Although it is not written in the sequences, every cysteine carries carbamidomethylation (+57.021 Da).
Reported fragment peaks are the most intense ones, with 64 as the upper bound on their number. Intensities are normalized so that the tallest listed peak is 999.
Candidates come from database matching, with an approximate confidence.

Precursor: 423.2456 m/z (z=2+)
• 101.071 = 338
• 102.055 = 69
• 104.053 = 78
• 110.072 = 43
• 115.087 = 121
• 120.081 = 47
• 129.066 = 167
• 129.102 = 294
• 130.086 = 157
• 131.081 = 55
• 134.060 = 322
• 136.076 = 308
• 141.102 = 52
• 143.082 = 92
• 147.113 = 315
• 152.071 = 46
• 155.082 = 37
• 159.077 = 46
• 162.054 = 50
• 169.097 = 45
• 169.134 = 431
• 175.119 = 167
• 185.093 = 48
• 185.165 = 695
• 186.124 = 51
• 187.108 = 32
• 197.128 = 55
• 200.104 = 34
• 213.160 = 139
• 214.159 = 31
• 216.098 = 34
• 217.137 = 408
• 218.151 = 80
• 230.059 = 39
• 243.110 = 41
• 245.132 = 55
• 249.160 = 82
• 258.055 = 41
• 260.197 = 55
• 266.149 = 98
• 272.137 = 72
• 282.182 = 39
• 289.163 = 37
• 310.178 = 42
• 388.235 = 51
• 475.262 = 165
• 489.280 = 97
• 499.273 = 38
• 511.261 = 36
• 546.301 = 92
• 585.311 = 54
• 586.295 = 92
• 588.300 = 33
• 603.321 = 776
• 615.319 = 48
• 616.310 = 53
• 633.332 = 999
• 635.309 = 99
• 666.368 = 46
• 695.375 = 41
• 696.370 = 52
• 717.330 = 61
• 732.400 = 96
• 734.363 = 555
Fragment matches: 175.119 (y1); 289.163 (y2); 475.262 (y4); 546.301 (y5); 633.332 (y6); 732.400 (y7); 213.160 (b2); 272.137 (y2-NH3); 615.319 (y6-H2O); 616.310 (y6-NH3); 282.182 (b3-H2O); 185.165 (a2)
Assignment: LVSASVNR (confidence 99%)
Theoretical neutral mass: 844.4767 Da; Share of listed intensity explained: 29%; Bonds covered: 6 of 7; Neutral mass: 844.477 Da; Order taken from the database: S5-V6

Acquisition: The sample originates from Bombyx mori. Experimental condition: material: whole animal; time: egg, freshly laid (white); stage: egg. Digestion of the proteins employed trypsin. How were the spectra acquired? On Orbitrap Exploris 480, using HCD.